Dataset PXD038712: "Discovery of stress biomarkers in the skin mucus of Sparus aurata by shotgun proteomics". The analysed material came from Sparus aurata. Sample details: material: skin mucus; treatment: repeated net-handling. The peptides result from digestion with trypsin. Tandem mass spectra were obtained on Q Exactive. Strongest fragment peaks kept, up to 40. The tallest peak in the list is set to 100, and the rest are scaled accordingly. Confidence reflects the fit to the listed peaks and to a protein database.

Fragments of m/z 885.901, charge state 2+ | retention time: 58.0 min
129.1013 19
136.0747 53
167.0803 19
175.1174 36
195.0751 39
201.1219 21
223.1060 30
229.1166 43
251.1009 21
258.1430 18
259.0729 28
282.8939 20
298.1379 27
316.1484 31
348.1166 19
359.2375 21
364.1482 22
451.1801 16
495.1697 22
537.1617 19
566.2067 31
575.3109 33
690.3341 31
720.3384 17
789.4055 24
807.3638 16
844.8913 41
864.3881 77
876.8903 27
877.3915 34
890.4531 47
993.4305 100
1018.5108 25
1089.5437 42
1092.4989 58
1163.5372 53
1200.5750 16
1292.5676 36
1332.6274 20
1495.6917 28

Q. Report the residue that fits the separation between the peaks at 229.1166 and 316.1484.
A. A gap of 87.0318 fits serine (S), residue mass 87.0320.

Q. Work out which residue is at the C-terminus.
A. K, that is, lysine.

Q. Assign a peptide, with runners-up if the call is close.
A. IDSYEAVEGSSEEVEK
Estimated probability: 0.99

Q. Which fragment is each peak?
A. {"720.34": "y6", "807.36": "y7", "864.39": "y8", "993.43": "y9", "1092.50": "y10", "1163.54": "y11", "1292.57": "y12", "229.12": "b2", "316.15": "b3", "129.10": "y1-H2O", "258.14": "y2-H2O", "298.14": "b3-H2O", "201.12": "a2", "876.89": "p-H2O++", "223.11": "internal SY-CO", "251.10": "internal SY", "364.15": "internal YEA", "451.18": "internal SYEA", "495.17": "internal DSYE", "136.07": "immonium Y", "877.39": "p-H2O++ M+1"}
Likely co-fragmented peptide: QM[+15.9949]YDQAQTVDTDALR/2 at m/z 885.90, with y1 175.12, y3 359.24, y5 575.31, y6 690.33, y7 789.41, y8 890.45, y9 1018.51, y10 1089.54, y12 1332.63, y13 1495.69